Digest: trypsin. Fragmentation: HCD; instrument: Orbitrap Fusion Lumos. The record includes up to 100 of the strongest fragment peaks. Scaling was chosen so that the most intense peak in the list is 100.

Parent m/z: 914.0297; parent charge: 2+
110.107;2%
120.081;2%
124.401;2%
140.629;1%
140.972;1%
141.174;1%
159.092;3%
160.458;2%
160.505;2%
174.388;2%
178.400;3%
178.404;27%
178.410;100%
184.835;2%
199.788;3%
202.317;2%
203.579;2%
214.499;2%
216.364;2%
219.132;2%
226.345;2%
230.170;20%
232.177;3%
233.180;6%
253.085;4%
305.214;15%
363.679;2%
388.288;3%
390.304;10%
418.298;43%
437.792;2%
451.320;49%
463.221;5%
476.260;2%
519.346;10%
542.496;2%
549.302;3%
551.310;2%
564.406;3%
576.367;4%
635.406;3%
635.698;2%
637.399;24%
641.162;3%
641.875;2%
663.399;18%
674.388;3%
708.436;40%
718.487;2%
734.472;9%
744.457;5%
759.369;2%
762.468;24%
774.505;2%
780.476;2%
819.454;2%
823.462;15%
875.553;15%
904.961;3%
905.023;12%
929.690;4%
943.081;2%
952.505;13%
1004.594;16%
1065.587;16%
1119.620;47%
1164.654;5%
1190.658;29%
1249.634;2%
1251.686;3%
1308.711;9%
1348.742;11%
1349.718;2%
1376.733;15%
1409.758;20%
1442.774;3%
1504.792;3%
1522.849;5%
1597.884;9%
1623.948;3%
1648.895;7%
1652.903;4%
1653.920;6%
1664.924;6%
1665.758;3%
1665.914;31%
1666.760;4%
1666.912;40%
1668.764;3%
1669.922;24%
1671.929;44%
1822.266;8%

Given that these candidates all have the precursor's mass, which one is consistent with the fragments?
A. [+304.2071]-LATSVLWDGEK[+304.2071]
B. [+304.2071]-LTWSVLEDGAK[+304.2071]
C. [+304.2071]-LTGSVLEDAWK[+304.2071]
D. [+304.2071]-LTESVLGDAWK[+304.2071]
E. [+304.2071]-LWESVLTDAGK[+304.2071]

Answer: C

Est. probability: 0.99
Fragment ions:
ion	m/z
y1	451.320
y2	637.399
y3	708.436
y4	823.462
y5	952.505
y6	1065.587
y7	1164.654
y8	1251.686
y9	1308.711
y10	1409.758
b1	418.298
b2	519.346
b3	576.367
b4	663.399
b5	762.468
b6	875.553
b7	1004.594
b8	1119.620
b9	1190.658
b10	1376.733
b5-H2O	744.457
a1	390.304
a4	635.406
a5	734.472
a10	1348.742
parent-H2O²⁺	905.023
W immonium	159.092
tag ion	305.214